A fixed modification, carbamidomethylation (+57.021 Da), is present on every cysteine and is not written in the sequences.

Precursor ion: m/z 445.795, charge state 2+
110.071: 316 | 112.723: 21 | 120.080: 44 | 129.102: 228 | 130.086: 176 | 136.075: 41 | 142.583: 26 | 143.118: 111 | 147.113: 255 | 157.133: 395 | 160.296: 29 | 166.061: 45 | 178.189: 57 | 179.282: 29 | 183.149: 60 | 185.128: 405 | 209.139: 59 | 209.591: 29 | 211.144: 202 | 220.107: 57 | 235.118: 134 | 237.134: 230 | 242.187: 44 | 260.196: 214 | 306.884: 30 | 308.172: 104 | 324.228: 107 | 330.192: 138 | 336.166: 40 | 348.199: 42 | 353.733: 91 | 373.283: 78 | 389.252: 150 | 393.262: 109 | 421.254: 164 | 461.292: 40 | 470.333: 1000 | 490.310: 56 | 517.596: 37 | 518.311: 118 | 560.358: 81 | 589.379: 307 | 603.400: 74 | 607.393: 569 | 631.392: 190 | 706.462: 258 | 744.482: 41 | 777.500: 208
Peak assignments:
ion	m/z
imm(H)	110.07
y1-H2O	129.10
y1-NH3	130.09
y1	147.11
a2	157.13
PL-CO internal	183.15
b2	185.13
VH-CO internal	209.14
PL internal	211.14
HP internal	235.12
VH internal	237.13
y2-H2O	242.19
y2	260.20
AVH internal	308.17
PLL internal	324.23
y6(2+)	353.73
y3	373.28
y7(2+)	389.25
a4	393.26
b4	421.25
y4	470.33
a5	490.31
b5	518.31
a6	603.40
y5	607.39
b6	631.39
y6	706.46
b7	744.48
y7	777.50
Ranked matches:
1) LAVHPLLK (99%)
Calculated mass: 889.5749 Da
Explained intensity: 83%
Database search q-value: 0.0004
Precursor neutral mass: 889.575 Da
Residues the ladder does not order: none

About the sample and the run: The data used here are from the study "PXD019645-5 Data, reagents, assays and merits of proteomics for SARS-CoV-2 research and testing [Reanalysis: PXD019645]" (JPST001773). The protease here was trypsin. Instrument | Orbitrap Fusion Lumos.